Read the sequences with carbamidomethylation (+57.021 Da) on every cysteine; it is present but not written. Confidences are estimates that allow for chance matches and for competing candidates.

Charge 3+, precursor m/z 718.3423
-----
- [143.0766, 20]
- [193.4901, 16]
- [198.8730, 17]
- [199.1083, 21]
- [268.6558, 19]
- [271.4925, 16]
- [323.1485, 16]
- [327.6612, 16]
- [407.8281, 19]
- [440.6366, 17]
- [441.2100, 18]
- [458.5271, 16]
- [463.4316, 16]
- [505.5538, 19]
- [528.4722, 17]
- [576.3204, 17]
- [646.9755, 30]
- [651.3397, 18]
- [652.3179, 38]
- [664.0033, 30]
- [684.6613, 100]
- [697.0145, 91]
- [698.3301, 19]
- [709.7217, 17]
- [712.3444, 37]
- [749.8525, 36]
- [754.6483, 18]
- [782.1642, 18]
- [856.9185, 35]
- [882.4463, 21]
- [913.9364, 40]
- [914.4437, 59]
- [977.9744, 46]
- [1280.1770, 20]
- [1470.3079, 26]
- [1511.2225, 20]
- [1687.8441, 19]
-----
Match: TPQNTITM[+15.9949]FRPDK[+100.0160]NM[+15.9949]AR
Reliability: 0.90
Other possibilities: -
Chemical formula: C89H145N27O31S2; Backbone bonds with an ion: 6 of 16; Taxon: Saccharomyces cerevisiae; Neutral mass: 2152.005 Da; Order not shown by the fragments: T5-I6, T7-P11, D12-R17
Assignments: {"y11 2+": 749.8525, "y13 2+": 856.9185, "y14 2+": 913.9364, "y15 2+": 977.9744, "y16 3+": 684.6613, "b2": 199.1083, "b4": 441.2100, "b11 2+": 652.3179, "precursor-CH4SO 3+": 697.0145, "precursor-H2O 3+": 712.3444, "y14 2+ iso1": 914.4437}

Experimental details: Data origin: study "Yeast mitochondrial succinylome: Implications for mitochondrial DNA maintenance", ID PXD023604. Sample organism: Saccharomyces cerevisiae. Peptides were generated by digestion with trypsin. Fragmentation: HCD; instrument: LTQ Orbitrap Elite.